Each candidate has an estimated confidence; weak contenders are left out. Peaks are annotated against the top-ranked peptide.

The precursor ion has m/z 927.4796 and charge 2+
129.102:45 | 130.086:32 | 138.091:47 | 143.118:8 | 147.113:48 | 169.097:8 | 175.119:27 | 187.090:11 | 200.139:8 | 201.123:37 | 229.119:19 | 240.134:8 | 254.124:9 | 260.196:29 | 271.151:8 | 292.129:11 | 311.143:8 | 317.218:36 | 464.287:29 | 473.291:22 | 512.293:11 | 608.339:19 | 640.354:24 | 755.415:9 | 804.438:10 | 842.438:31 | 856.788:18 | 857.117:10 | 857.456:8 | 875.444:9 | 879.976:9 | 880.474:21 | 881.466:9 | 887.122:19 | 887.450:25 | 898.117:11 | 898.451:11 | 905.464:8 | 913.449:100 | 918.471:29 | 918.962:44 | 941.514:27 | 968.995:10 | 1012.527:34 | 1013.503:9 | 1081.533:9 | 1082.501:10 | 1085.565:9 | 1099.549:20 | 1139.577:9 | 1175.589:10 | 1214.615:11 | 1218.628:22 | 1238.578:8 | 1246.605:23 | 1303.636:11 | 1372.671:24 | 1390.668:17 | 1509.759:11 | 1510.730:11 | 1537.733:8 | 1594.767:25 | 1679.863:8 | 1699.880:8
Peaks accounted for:
147.113: y1
260.196: y2
317.218: y3
464.287: y4
608.339: y6
755.415: y7
842.438: y8
941.514: y9
1214.615: y12
271.151: b2
512.293: b5
640.354: b6
913.449: b9
1012.527: b10
1099.549: b11
1246.605: b12
1303.636: b13
1390.668: b14
1537.733: b15
1594.767: b16
129.102: y1-H2O
130.086: y1-NH3
1139.577: y11-H2O
1509.759: y15-NH3
254.124: b2-NH3
311.143: b3-NH3
1081.533: b11-H2O
1372.671: b14-H2O
1218.628: a12
918.471: precursor-H2O++
918.962: precursor-NH3++
292.129: internal-SFG
Assignment: NRGLAQGTDVSFGSFGLK (prob. 0.99)
Elemental formula: C81H128N24O26 | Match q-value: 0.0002 | Stretches of unproven order: N1-R2, G3-A5, G7-D9

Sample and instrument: enzyme=trypsin. The fragments were produced by HCD.